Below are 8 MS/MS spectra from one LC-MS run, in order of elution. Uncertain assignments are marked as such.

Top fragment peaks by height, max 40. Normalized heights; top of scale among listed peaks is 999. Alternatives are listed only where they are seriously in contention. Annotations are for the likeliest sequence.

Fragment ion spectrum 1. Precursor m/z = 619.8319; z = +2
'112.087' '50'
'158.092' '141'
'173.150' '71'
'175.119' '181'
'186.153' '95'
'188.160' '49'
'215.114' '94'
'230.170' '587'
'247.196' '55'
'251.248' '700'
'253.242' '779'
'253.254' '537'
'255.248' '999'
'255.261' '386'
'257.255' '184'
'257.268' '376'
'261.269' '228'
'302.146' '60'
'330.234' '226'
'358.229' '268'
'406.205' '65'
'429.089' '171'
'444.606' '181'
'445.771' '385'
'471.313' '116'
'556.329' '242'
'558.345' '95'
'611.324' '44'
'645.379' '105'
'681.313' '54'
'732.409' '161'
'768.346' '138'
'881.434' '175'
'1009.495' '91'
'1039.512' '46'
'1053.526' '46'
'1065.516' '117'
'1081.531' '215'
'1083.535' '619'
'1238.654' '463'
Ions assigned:
175.12	y_1 +R
406.21	y_4 +SSG
681.31	y_7 +SST
768.35	y_8 +S
881.43	y_9 +L
358.23	b_1 +[TMT6plex]-Q
471.31	b_2 +L
558.35	b_3 +S
645.38	b_4 +S
732.41	b_5 +S
158.09	y_1-NH3
215.11	y_2-NH3
302.15	y_3-NH3
330.23	a_1
611.32	prec-NH3++
1238.65	prec
112.09	immonium R-NH3
230.17	cleaved tag
Peptide: [TMT6plex]-QLSSSTSSGR
Match confidence: likely, 75%

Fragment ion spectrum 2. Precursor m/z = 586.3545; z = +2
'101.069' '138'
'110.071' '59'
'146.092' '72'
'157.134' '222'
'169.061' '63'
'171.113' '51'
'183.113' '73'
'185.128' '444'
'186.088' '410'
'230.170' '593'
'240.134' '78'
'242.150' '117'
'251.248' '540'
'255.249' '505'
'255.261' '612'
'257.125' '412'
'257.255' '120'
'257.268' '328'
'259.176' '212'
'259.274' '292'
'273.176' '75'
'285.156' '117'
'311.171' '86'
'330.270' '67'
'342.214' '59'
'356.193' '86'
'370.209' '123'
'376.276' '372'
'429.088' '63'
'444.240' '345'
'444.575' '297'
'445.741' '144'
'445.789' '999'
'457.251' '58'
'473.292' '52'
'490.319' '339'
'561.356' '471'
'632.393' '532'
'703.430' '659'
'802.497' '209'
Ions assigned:
376.28	y_1 +K[TMT6plex]
490.32	y_2 +N
561.36	y_3 +A
632.39	y_4 +A
703.43	y_5 +A
802.50	y_6 +V
185.13	b_2 +IA
242.15	b_3 +G
370.21	b_4 +Q
473.29	y_2-NH3
157.13	a_2
342.21	a_4
257.13	AGQ internal
285.16	GQV internal
356.19	AGQV internal
230.17	cleaved tag
Peptide: IAGQVAAANK[TMT6plex]
Match confidence: confident, 99%
Precursor error: +1.8 ppm
Backbone bonds with an ion: 8 of 9
Source protein: Small ribosomal subunit protein eS19 (A0A3Q2EAQ2)
Residues: 134-143

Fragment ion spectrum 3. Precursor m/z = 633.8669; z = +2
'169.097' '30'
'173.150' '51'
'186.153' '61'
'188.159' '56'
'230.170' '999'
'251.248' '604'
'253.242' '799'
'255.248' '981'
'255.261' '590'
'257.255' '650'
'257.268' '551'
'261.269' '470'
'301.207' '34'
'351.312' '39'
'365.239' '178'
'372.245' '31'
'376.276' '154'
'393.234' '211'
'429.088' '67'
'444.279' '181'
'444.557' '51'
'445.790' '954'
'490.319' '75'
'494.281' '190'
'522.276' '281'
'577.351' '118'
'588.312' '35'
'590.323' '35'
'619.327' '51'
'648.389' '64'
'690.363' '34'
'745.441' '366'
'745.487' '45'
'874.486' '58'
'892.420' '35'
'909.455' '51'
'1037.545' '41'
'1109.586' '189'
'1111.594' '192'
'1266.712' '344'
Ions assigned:
376.28	y_1 +K[TMT6plex]
490.32	y_2 +N
577.35	y_3 +S
648.39	y_4 +A
745.44	y_5 +P
874.49	y_6 +E
393.23	b_1 +[TMT6plex]-Y
522.28	b_2 +E
619.33	b_3 +P
690.36	b_4 +A
365.24	a_1
494.28	a_2
1266.71	prec
230.17	cleaved tag
Peptide: [TMT6plex]-YEPASNK[TMT6plex]
Match confidence: probable, 90%
Precursor error: +13.5 ppm
Backbone bonds with an ion: 6 of 6
Source protein: Protein disulfide-isomerase A4 (A0A3Q2CL01)
Residues: 359-365

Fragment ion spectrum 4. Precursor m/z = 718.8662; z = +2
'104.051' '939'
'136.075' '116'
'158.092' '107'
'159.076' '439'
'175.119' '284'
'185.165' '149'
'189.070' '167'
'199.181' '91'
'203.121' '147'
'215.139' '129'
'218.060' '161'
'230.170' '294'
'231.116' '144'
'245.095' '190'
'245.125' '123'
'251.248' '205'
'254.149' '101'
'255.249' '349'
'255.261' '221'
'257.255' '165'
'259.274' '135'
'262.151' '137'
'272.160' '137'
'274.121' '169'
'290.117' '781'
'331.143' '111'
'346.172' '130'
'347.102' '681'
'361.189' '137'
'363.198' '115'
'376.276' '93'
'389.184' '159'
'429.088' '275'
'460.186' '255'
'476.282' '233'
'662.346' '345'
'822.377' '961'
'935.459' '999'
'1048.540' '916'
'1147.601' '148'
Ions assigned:
175.12	y_1 +R
262.15	y_2 +S
363.20	y_3 +T
476.28	y_4 +I
662.35	y_6 +GE
822.38	y_7 +C[Carbamidomethyl]
935.46	y_8 +L
1048.54	y_9 +L
159.08	b_2 +TG
290.12	b_3 +M
389.18	b_4 +V
158.09	y_1-NH3
245.13	y_2-NH3
346.17	y_3-NH3
361.19	a_4
189.07	GM internal
203.12	MV-CO internal
215.14	IT internal
218.06	C[Carbamidomethyl]G internal
231.12	MV internal
274.12	LC[Carbamidomethyl] internal
331.14	LC[Carbamidomethyl]G internal
347.10	C[Carbamidomethyl]GE internal
460.19	LC[Carbamidomethyl]GE internal
104.05	immonium M
Peptide: TGMVLLC[Carbamidomethyl]GEITSR
Match confidence: confident, 99%
Precursor error: +1.1 ppm
Backbone bonds with an ion: 10 of 12
Source protein: S-adenosylmethionine synthase (A0A3Q2E5V5)
Residues: 54-66

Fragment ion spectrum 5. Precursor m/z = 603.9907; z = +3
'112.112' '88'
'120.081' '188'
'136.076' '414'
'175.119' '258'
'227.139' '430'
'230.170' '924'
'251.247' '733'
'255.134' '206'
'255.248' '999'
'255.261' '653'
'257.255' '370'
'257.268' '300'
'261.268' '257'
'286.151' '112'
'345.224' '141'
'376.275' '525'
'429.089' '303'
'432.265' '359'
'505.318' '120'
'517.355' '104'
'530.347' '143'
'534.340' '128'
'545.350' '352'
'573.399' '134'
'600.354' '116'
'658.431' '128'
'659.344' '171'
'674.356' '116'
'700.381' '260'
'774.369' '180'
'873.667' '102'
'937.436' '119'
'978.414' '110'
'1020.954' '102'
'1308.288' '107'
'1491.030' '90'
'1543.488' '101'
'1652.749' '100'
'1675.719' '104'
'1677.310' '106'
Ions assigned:
175.12	y_1 +R
659.34	y_5
774.37	y_6 +N[Deamidated]
937.44	y_7 +Y
432.27	b_2 +[TMT6plex]-TT
545.35	b_3 +L
658.43	b_4 +L
286.15	y_2-NH3
517.36	a_3
136.08	immonium Y
230.17	cleaved tag
Peptide: [TMT6plex]-TTLLSQYN[Deamidated]NELQR
Match confidence: possible, 55%

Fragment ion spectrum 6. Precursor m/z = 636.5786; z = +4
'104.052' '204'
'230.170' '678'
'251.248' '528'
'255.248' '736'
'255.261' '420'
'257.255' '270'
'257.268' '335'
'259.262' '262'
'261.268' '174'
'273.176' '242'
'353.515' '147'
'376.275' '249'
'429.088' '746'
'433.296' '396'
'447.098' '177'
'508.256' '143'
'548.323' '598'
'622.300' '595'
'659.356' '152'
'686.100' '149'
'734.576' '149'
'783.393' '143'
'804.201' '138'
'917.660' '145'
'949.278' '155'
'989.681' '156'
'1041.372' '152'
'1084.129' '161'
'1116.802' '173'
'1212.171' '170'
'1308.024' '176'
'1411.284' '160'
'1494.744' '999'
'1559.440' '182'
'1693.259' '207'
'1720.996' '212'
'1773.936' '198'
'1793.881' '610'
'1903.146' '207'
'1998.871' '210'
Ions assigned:
376.28	y_1 +K[TMT6plex]
433.30	y_2 +G
548.32	y_3 +N[Deamidated]
508.26	b_2 +[TMT6plex]-YD
622.30	b_3 +N
1494.74	b_9
783.39	b_10++ +A
1793.88	b_12 +LD
659.36	DDAK[TMT6plex] internal
104.05	immonium M
230.17	cleaved tag
Peptide: [TMT6plex]-YDNVDDAK[TMT6plex]DALDAMN[Deamidated]GK[TMT6plex]
Match confidence: likely, 70%

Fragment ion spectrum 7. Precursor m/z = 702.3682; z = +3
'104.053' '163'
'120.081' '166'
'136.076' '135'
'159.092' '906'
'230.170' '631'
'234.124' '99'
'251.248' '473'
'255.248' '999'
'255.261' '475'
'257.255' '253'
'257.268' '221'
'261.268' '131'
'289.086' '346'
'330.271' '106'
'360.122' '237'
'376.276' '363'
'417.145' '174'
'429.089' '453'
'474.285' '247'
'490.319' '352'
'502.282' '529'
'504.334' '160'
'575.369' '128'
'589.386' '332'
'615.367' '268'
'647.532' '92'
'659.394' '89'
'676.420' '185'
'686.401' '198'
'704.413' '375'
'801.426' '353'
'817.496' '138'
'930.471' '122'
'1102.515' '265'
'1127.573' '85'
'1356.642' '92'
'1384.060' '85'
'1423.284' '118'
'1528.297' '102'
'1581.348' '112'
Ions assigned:
376.28	y_1 +K[TMT6plex]
490.32	y_2 +N
589.39	y_3 +V
704.41	y_4 +D
817.50	y_5 +L
502.28	b_3 +[TMT6plex]-GSQ
615.37	b_4 +L
686.40	b_5 +A
801.43	b_6 +D
930.47	b_7 +E
1102.52	b_9 +N[Deamidated]G
474.29	a_3
159.09	immonium W
230.17	cleaved tag
Peptide: [TMT6plex]-GSQLADEN[Deamidated]GWLDVNK[TMT6plex]
Match confidence: probable, 90%
Precursor error: -0.7 ppm
Backbone bonds with an ion: 11 of 14
Source protein: Sulfide:quinone oxidoreductase, mitochondrial (A0A3Q2CNB5)
Residues: 294-308

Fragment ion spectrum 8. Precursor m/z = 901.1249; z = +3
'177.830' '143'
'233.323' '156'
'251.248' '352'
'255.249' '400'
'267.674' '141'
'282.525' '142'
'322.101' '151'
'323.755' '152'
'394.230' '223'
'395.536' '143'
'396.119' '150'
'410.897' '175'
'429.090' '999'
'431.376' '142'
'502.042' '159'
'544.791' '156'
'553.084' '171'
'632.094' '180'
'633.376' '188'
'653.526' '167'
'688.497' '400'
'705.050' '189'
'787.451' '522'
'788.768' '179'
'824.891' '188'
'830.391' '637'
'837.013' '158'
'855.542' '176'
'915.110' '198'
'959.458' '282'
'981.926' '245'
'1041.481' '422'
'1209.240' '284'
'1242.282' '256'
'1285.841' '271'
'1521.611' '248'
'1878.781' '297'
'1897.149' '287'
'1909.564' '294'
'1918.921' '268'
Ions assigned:
633.38	y_3 +QEK[TMT6plex]
787.45	y_5 +PG
394.23	y_5++
830.39	b_5
1041.48	b_7 +PN
Peptide: [TMT6plex]-VEC[Carbamidomethyl]PDPNVLEN[Deamidated]GNVFPGQEK[TMT6plex]
Match confidence: possible, 40%
Competing matches: [TMT6plex]-VEC[Carbamidomethyl]PDPNVLENGN[Deamidated]VFPGQEK[TMT6plex] - unlikely, 10%

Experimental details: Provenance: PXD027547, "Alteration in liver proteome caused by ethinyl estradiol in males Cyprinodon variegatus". Sample: Cyprinodon variegatus. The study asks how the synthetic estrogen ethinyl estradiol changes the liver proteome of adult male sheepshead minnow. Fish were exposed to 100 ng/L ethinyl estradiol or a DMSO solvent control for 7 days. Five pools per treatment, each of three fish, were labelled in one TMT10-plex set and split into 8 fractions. Sample details: run type: fraction series; material: liver; sex: male; TMT mix: 5 ethinyl estradiol 100 ng/L pools and 5 solvent control (DMSO) pools; time: 7 days exposure. For digestion, trypsin was used. The measurements were made on LTQ Orbitrap Elite.